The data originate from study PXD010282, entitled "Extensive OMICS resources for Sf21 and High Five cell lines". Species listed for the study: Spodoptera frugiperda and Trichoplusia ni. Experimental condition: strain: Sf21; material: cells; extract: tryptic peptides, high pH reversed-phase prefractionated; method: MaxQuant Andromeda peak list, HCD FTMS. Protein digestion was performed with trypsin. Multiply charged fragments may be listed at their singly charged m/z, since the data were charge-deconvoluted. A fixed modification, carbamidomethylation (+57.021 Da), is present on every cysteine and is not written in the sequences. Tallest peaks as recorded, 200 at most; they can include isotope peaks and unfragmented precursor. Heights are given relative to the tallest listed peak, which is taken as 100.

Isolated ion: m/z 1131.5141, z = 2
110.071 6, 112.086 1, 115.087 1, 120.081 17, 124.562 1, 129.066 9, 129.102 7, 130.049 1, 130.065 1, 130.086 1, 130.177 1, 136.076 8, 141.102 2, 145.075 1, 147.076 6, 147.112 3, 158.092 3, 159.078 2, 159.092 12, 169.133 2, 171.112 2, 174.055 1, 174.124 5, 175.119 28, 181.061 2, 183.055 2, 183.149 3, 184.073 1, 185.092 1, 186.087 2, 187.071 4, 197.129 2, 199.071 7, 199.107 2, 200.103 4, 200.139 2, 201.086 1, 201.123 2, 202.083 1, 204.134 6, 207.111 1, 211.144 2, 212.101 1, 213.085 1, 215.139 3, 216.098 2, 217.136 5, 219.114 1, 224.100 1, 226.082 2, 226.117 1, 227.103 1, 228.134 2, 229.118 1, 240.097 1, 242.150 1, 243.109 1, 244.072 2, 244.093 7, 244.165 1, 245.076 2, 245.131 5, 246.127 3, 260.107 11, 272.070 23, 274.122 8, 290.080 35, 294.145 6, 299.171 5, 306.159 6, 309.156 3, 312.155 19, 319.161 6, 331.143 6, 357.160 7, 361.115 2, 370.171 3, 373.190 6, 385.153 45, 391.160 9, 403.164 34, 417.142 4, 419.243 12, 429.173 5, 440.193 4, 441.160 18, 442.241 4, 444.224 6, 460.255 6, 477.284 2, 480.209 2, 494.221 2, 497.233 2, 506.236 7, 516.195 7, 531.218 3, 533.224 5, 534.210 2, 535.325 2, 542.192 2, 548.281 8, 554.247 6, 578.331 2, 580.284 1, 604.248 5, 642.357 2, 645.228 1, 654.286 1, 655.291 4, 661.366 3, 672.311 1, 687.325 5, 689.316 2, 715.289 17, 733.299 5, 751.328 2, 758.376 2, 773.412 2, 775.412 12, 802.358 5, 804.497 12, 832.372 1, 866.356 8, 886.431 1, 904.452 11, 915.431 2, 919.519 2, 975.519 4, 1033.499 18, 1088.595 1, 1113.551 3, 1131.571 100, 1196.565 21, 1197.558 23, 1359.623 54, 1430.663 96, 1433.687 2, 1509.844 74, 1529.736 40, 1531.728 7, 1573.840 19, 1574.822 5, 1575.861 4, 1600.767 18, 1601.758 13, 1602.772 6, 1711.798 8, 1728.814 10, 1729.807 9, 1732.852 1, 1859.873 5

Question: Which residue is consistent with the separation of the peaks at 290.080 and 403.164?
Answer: A difference of 113.084 is observed; it matches leucine or isoleucine (L/I), residue mass 113.084.

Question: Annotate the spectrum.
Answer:
112.086 imm R-NH3
136.076 imm Y
158.092 y1-NH3+
171.112 int(AV)
175.119 y1+
200.103 int(QA)
200.139 int(NL-CO)
216.098 int(EN-CO)
217.136 int(LM-CO)
226.082 int(EN-H2O)
228.134 int(NL)
242.150 int(AVA)
244.093 int(EN)
245.131 int(LM)
246.127 int(CL-CO)
260.107 int(MQ)
272.070 b2-H2O+
274.122 int(CL)
290.080 b2+
299.171 int(QAV)
306.159 y2+
331.143 int(MQA)
373.190 int(LMQ)
385.153 b3-H2O+
403.164 b3+
419.243 y3+
444.224 int(LMQA)
516.195 b4-H2O+
533.224 int(CLMQ)
534.210 b4+
548.281 y4+
661.366 y5+
715.289 b6-H2O+
733.299 b6+
775.412 y6+
832.372 b7+
904.452 y7+
1033.499 y8+
1196.565 y9+
1197.558 y9+ iso1
1359.623 y10+
1430.663 y11+
1529.736 y12+
1600.767 y13+
1601.758 y13+ iso1
1602.772 y13+ iso2
1711.798 y14-NH3+
1728.814 y14+
1729.807 y14+ iso1
1859.873 y15+

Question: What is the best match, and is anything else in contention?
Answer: ECLMQAVAYYEENLELMR (0.99)

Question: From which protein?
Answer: G-protein-signaling modulator 2 (LOC118268803, A0A2H1WJV0, Spodoptera frugiperda), residues 175 to 192.